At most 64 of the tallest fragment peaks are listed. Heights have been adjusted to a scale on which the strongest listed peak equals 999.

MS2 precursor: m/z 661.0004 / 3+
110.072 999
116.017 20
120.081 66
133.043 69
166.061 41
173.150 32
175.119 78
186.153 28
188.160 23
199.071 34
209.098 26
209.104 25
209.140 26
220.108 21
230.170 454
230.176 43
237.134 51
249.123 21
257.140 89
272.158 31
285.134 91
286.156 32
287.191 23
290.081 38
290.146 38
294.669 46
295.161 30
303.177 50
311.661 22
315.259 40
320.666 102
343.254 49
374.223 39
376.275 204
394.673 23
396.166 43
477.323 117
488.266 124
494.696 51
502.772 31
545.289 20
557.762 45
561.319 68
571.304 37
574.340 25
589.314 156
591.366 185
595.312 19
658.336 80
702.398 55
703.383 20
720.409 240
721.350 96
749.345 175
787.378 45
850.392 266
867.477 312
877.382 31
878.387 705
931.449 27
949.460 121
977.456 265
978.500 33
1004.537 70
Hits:
1. [+229.1629]-GSNTC[+57.0215]EVHFENTK[+229.1629] [almost certain]
Modifications: a TMT 6/10/11-plex tag on the N-terminus, carbamidomethylation on C5 and a TMT 6/10/11-plex tag on K13; Mass error: +0.9 ppm; Intensity explained: 81%; Bond coverage: 12 of 12; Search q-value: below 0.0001; Protein's organism: Homo sapiens; Order not shown by the fragments: none
Annotation:
- imm(H), 110.072
- b(6)+, 878.387
- whole tag, 230.170
- y(5)+, 867.477
- a(6)+, 850.392
- b(7)+, 977.456
- y(4)+, 720.409
- y(1)+, 376.275
- y(3)+, 591.366
- b(5)+, 749.345
- b(4)+, 589.314
- b(3)+, 488.266
- a(7)+, 949.460
- y(2)+, 477.323
- a(5)+, 721.350
- int(HF), 285.134
- int(HF-CO), 257.140
- y(6)+, 1004.537
- imm(C(cam)), 133.043
- a(4)+, 561.319
- imm(F), 120.081
- y(4)-H2O+, 702.398
- int(VH), 237.134
- b(8)++, 557.762
- b(2)+, 374.223
- int(C[+57.0215]E), 290.081
- b(4)-H2O+, 571.304
- y(6)++, 502.772
- int(VH-CO), 209.140
- y(3)-NH3+, 574.340
- b(1)+, 287.191
- y(4)-NH3+, 703.383

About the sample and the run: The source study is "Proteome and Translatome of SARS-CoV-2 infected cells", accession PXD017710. This sample is of Homo sapiens origin. Conditions of this sample: run type: fraction series; material: cells; fraction: 3. The peptides come from proteins digested with trypsin. Acquired on Q Exactive HF with HCD.